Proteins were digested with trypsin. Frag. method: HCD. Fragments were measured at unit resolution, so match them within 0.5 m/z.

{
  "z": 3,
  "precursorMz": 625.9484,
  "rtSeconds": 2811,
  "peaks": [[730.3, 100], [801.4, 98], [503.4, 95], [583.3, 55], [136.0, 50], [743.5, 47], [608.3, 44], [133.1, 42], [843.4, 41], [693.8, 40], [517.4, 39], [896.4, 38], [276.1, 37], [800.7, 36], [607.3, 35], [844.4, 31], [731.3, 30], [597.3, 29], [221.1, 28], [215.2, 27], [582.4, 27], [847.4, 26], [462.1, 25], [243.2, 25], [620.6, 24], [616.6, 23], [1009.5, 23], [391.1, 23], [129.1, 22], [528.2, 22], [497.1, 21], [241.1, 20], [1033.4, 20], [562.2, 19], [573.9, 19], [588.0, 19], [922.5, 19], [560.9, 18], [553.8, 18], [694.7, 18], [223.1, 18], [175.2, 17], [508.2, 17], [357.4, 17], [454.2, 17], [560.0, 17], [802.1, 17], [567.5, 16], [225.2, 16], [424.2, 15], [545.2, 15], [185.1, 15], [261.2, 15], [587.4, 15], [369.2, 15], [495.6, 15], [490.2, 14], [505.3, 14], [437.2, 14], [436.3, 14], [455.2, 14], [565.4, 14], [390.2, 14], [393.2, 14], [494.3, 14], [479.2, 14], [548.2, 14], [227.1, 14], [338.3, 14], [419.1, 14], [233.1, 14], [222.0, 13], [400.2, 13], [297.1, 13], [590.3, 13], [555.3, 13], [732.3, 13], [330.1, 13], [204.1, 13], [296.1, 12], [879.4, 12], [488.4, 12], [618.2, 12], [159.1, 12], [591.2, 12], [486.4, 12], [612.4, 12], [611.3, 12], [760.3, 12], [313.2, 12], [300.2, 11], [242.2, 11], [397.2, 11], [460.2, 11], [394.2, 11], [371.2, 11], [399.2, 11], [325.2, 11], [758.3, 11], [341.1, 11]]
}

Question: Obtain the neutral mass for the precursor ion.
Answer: With 1.00728 as the proton mass, (m/z − 1.00728) × 3 = 1874.823 Da.

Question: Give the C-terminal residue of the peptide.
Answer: Arginine [R].

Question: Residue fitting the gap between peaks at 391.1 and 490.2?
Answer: The difference is 99.1, which corresponds to valine (V), residue mass 99.1.

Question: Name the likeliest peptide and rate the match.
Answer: DC(+57.02)DVYRSHLFFC(+57.02)TR, probability 0.99

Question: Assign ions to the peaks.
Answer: 175.2 -> y1 +R | 436.3 -> y3 +C(+57.02)T | 583.3 -> y4 +F | 730.3 -> y5 +F | 843.4 -> y6 +L | 612.4 -> y9^2 +RSH | 693.8 -> y10^2 +Y | 743.5 -> y11^2 +V | 391.1 -> b3 +DC(+57.02)D | 490.2 -> b4 +V | 896.4 -> b7 +YRS | 1033.4 -> b8 +H | 517.4 -> b8^2 | 573.9 -> b9^2 +L | 276.1 -> b2 or y2 | 800.7 -> b12^2 or y12^2 | 136.0 -> Y immonium | 731.3 -> y5 M+1

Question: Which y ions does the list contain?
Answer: y1, y3, y4, y5, y6, y9, y10 and y11.

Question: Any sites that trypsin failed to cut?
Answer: Yes, 1; the enzyme did not cut after R6.

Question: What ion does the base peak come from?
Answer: m/z 730.3 is due to y5, that is, the last 5 residues (FFCTR), charge 1+.

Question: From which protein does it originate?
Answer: Sperm-associated acrosin inhibitor (P26461), residues 37 to 50 (not unique: other genes encoding it, 23).